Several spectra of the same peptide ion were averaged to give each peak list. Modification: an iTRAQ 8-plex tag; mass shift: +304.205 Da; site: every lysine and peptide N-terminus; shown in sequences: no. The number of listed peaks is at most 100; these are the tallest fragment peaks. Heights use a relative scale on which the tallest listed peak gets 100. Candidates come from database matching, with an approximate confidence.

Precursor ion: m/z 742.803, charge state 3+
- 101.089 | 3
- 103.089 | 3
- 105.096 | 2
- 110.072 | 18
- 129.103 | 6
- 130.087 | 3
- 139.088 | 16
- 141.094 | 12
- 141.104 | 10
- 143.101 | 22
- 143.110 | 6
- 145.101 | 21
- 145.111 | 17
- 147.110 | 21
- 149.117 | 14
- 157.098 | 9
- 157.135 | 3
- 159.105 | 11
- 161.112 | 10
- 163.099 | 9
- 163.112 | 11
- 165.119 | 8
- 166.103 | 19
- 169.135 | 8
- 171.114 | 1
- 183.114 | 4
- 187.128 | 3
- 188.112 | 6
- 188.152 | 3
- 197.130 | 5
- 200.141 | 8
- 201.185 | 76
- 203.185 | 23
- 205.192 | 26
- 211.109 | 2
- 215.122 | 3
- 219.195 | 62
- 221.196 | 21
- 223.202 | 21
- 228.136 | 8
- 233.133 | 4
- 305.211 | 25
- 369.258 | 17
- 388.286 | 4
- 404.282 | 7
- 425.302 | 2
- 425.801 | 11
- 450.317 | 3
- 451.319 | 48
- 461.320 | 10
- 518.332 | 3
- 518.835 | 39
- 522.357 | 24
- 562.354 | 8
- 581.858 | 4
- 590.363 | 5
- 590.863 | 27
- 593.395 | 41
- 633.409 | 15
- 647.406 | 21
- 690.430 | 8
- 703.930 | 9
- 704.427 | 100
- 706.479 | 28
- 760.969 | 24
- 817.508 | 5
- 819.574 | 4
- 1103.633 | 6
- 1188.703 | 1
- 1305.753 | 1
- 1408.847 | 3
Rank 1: KLADSGLNIIAAK
Est. probability: 0.99
Calculated mass: 2225.3875 Da | Backbone bonds with an ion: 12 of 12 | Protein: Succinate--CoA ligase [ADP-forming] subunit beta (sucC, P0A836) | Location: 360-372 | Taxon: Escherichia coli | Stretches of unproven order: none
Explained peaks: b8++ 704.427, y1 451.319, y3 593.395, b4++ 518.835, y4 706.479, b6++ 590.863, whole tag 305.211, b9++ 760.969, y2 522.357, b7++ 647.406, b1++ 369.258, b2++ 425.801, b3++ 461.320, b5++ 562.354, b10++ 817.508, b6-H2O++ 581.858

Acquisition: This sample is of Escherichia coli origin. Method used for fragmentation: HCD.